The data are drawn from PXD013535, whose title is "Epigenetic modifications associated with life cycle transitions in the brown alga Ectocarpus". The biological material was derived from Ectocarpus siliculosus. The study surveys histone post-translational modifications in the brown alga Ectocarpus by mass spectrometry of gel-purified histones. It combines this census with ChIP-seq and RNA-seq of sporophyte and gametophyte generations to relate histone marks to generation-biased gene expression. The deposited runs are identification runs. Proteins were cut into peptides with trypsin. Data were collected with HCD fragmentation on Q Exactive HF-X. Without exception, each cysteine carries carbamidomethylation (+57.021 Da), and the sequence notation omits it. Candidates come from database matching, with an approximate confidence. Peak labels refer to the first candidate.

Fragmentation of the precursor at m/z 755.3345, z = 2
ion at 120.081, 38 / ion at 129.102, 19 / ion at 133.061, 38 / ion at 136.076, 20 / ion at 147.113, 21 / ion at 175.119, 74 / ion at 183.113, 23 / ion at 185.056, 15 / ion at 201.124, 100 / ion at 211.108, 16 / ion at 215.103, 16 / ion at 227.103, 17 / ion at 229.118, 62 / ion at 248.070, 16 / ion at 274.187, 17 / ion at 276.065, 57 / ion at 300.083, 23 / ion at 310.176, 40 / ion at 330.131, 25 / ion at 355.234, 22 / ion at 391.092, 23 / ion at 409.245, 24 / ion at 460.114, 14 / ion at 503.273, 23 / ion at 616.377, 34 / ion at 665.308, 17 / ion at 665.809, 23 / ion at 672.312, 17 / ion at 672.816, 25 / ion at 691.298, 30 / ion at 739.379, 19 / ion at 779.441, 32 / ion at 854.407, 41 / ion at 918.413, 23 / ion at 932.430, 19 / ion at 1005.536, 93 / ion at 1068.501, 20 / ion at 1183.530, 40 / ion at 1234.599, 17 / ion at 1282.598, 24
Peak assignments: 175.119 (y1 +R); 274.187 (y2 +V); 616.377 (y5 +TQL); 779.441 (y6 +Y); 1005.536 (y8 +PE); 503.273 (y8^2); 1234.599 (y10 +DN); 276.065 (b2 +DC); 391.092 (b3 +D); 248.070 (a2); 136.076 (imm. Y)
Peptide: DCDNPEYTQLVR (very strong, 99%)
Modified residues: only the fixed ones; Backbone bonds with an ion: 7 of 11; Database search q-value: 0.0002; Organism: Ectocarpus siliculosus; Measured neutral mass: 1508.654 Da